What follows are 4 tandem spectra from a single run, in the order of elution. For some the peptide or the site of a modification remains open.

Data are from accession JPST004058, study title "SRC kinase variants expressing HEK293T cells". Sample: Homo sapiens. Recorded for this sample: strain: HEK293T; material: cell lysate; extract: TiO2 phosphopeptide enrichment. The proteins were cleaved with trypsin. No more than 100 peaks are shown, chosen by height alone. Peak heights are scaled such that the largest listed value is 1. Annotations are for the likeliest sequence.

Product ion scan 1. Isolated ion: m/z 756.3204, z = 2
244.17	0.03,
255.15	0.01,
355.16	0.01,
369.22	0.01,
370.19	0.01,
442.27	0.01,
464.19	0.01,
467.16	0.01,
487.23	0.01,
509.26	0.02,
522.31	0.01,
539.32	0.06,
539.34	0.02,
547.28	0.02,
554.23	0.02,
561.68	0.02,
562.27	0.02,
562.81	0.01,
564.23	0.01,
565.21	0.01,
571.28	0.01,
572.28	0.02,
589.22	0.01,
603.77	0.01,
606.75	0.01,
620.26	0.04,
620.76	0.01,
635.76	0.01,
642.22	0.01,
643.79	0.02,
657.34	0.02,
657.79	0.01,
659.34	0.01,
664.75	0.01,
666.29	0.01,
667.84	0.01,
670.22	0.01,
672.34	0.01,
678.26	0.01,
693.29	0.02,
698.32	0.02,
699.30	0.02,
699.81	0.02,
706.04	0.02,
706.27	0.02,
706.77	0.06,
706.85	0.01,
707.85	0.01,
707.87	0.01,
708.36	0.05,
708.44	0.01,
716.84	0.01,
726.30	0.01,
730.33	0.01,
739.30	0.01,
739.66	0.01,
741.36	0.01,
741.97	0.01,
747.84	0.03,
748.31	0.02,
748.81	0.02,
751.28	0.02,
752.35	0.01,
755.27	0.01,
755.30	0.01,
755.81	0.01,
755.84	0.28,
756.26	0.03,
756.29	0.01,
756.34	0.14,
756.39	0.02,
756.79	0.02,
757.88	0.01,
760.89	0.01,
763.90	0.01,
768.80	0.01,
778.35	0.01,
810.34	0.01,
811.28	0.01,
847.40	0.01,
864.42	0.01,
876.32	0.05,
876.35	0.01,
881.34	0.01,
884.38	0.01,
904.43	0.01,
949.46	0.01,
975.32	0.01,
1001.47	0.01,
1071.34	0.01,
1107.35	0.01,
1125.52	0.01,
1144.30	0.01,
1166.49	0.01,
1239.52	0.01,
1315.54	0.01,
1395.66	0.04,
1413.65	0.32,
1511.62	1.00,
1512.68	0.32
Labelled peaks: 1511.62 parent, 620.26 y11^2+, 547.28 y5, 810.34 b9-H3PO4, 255.15 y2-NH3, 571.28 y11-H3PO4^2+, 741.36 y7, 487.23 y9-H3PO4^2+, 904.43 y8, 1239.52 y11
Rank 1: AGGSPAS[+79.9663]YHGSTSPR, probable, 90%

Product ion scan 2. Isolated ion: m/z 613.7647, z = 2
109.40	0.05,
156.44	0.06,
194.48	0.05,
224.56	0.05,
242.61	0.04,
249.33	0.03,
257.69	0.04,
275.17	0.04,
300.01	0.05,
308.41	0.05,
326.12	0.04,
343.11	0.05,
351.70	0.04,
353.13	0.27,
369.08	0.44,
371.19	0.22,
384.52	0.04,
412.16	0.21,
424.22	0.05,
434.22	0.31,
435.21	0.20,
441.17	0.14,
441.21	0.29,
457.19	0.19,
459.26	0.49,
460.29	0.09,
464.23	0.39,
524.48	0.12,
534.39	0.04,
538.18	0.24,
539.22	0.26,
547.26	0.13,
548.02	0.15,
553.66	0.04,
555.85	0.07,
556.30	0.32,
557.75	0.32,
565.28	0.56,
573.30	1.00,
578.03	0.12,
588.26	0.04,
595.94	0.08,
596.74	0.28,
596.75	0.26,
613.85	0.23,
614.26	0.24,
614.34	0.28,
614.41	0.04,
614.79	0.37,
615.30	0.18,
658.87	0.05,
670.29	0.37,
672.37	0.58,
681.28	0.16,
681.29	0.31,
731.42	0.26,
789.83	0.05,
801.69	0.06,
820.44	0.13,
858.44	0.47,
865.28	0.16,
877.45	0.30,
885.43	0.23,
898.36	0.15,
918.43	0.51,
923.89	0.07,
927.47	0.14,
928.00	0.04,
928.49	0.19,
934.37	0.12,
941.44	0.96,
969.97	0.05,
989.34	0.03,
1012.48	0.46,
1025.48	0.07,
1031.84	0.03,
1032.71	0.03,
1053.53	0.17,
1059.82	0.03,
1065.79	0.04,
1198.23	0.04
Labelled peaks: 573.30 y6, 672.37 y7, 459.26 y5, 858.44 y8, 369.08 b3, 464.23 y9-H3PO4^2+, 670.29 b6-H3PO4, 457.19 b4-H3PO4, 927.47 y9-H3PO4
Rank 1: SNS[+79.9663]WVNTGGPK, possible, 50%; S[+79.9663]NSWVNTGGPK, possible, 50%

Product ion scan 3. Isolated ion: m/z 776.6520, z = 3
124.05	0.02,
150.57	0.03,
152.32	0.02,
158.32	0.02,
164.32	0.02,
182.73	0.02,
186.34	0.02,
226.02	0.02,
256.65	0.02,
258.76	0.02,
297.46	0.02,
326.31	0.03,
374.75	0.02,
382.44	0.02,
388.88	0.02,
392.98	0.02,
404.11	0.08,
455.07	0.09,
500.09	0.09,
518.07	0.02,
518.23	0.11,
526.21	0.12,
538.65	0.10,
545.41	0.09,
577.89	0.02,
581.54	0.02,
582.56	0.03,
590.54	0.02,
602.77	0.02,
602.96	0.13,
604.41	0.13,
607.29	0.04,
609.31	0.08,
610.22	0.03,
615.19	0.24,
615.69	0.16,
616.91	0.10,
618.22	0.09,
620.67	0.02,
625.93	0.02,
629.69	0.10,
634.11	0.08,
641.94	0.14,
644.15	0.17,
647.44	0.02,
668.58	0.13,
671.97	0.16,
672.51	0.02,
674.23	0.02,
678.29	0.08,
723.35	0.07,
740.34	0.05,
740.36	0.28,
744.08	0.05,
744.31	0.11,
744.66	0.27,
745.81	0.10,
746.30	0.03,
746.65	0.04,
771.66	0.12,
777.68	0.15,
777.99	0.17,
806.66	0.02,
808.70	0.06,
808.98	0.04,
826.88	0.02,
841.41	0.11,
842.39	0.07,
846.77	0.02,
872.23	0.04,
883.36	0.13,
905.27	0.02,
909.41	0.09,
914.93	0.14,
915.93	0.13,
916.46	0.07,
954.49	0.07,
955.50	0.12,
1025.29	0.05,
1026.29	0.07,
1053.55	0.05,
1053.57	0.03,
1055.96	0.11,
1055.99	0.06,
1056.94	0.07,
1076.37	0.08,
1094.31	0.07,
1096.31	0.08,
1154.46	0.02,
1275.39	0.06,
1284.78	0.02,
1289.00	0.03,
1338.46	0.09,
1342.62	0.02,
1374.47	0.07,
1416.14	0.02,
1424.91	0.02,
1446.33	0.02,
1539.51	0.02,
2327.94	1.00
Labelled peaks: 2327.94 parent, 740.36 y6, 914.93 y16^2+, 841.41 y7, 1055.96 y18^2+, 500.09 b4, 1094.31 b10-H2O, 1374.47 b12, 954.49 y8, 1275.39 b11, 1053.55 y9, 1025.29 b9
Rank 1: GC[+57.0215]DS[+79.9663]PDPDTSYVLTPHTEEK, probable, 90%

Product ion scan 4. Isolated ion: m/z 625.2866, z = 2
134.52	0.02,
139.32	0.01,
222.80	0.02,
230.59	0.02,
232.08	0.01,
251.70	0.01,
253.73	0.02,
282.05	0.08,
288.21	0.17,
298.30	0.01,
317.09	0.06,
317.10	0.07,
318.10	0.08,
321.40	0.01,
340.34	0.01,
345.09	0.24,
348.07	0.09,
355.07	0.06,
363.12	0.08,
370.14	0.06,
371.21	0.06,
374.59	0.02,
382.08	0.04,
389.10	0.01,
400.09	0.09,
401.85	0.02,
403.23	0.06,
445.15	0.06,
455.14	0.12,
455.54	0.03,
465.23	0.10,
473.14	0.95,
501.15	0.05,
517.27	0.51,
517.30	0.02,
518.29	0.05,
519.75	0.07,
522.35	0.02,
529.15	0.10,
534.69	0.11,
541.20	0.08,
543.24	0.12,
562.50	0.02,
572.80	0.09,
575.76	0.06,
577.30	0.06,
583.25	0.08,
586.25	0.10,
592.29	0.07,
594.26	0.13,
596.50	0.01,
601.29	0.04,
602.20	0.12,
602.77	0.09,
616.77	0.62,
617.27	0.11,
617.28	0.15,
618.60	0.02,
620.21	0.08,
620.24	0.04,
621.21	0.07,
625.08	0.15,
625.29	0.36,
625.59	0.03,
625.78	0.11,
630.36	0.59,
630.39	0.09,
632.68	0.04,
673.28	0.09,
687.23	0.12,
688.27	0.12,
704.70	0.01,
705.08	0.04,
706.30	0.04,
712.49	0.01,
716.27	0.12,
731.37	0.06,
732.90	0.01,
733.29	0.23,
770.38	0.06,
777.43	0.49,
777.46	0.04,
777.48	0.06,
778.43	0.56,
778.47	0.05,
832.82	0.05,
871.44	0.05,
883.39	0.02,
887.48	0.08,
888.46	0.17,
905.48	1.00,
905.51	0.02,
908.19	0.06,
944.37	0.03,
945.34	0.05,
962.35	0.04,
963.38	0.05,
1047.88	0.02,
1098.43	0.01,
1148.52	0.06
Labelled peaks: 905.48 y7, 473.14 b3, 616.77 parent-NH3^2+, 630.36 y5, 517.27 y4, 777.43 y6, 625.29 parent^2+, 345.09 b2, 733.29 b5, 888.46 y7-NH3, 288.21 y2, 455.14 b3-H2O, 602.20 b4-H2O, 716.27 b5-NH3, 617.27 parent-NH3^2+ M+1, 887.48 y7-H2O, 620.21 b4, 317.09 a2, 445.15 a3, 1148.52 y8, 403.23 y3, 945.34 b7-NH3
Rank 1: TY[+79.9663]QFLNDIR, confident, 99%